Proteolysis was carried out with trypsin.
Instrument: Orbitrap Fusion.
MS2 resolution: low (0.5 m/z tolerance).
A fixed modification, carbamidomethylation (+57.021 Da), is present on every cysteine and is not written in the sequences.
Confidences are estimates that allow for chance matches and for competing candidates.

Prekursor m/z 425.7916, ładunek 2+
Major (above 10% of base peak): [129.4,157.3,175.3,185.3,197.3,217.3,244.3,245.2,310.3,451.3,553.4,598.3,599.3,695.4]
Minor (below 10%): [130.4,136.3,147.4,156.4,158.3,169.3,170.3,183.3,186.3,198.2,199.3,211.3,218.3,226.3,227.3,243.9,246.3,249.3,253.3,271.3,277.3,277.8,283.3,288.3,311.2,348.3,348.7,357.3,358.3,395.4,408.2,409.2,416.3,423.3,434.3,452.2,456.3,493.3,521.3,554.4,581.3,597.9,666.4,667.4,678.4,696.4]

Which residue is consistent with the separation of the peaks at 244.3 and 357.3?
Subtraction gives 113.0, which matches the residue mass of leucine or isoleucine (L/I) (113.1).

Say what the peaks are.
157.3 = a2 | 185.3 = b2 | 226.3 = y2-H2O | 244.3 = y2 | 277.3 = y5^2+ | 357.3 = y3 | 358.3 = y3 isotope | 395.4 = b4 | 553.4 = y5

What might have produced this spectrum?
  ALIPVIPK 99%

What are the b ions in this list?
b2 and b4.

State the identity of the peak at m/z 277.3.
Identity of m/z 277.3: y5^2+ - the last 5 residues (PVIPK), charge 2+.

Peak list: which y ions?
y2, y3 and y5.